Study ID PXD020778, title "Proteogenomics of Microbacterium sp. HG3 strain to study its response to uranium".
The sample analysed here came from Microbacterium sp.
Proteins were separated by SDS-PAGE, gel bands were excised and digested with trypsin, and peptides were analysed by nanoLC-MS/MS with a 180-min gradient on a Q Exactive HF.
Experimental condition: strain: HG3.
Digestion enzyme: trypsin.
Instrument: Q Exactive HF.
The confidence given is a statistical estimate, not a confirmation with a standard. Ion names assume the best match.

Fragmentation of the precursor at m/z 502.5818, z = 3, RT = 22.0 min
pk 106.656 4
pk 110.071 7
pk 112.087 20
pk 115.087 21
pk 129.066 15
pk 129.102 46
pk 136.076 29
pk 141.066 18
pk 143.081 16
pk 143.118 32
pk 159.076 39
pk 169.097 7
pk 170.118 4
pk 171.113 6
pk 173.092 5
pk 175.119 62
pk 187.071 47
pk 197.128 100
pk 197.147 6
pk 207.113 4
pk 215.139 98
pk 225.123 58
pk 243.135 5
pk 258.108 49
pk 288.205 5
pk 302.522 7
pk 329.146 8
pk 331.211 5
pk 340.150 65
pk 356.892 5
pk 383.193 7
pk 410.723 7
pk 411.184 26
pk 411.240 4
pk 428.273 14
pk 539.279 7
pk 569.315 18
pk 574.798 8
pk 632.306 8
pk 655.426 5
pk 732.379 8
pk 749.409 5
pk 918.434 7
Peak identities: 175.119 = y1 +R; 428.273 = y3 +PR; 749.409 = y6 +YGT; 410.723 = y7++ +A; 539.279 = y10++ +AAD; 574.798 = y11++ +A; 632.306 = y12++ +D; 243.135 = b2 +EL; 411.240 = y3-NH3; 569.315 = y5-NH3; 732.379 = y6-NH3; 918.434 = y8-NH3; 225.123 = b2-H2O; 340.150 = b3-H2O; 411.184 = b4-H2O; 215.139 = a2; 115.087 = int AA-CO; 141.066 = int GT-H2O; 143.081 = int AA; 159.076 = int GT; 187.071 = int DA; 258.108 = int DAA; 329.146 = int DAAA; 112.087 = immonium R-NH3; 136.076 = immonium Y
Possible peptides: {"ELDAAADAYGTPRR": "very strong, 99%"}
Mass error: -2.3 ppm
Intensity explained: 71%
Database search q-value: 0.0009
Measured neutral mass: 1504.724 Da